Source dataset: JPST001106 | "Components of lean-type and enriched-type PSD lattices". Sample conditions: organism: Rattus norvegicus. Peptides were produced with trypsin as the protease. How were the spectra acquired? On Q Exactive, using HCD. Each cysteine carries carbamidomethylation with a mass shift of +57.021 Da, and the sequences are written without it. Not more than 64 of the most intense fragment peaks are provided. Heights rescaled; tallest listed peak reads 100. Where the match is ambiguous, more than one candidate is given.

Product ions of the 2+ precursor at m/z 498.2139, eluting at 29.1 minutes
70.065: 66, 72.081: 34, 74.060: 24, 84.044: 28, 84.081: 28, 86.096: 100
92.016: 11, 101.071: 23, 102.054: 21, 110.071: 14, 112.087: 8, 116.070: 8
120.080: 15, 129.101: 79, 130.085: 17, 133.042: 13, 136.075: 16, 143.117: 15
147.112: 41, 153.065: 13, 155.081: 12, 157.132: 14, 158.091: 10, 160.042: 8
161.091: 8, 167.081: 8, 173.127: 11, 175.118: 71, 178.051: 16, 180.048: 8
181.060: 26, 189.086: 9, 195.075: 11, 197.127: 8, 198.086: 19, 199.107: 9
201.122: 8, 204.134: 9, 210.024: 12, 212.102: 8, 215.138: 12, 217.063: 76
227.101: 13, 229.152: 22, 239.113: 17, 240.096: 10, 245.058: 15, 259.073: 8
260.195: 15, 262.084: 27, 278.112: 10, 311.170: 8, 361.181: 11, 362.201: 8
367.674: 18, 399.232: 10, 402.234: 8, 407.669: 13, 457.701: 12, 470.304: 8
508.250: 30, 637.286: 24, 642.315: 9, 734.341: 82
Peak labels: 175.118 (y1), 361.181 (y3), 508.250 (y4), 637.286 (y5), 734.341 (y6), 367.674 (y6^2), 262.084 (b2), 158.091 (y1-NH3), 198.086 (b2-CH4SO), 245.058 (b2-NH3), 70.065 (immonium P), 84.044 (immonium E-H2O), 102.054 (immonium E), 112.087 (immonium R-NH3), 120.080 (immonium F)
Top hit: M(ox)NPEFADR (confidence 99%)
Monoisotopic mass: 994.4178 Da | Precursor error: -4.6 ppm | Bonds covered: 5 of 7 | Order taken from the database: M1-N2, A6-D7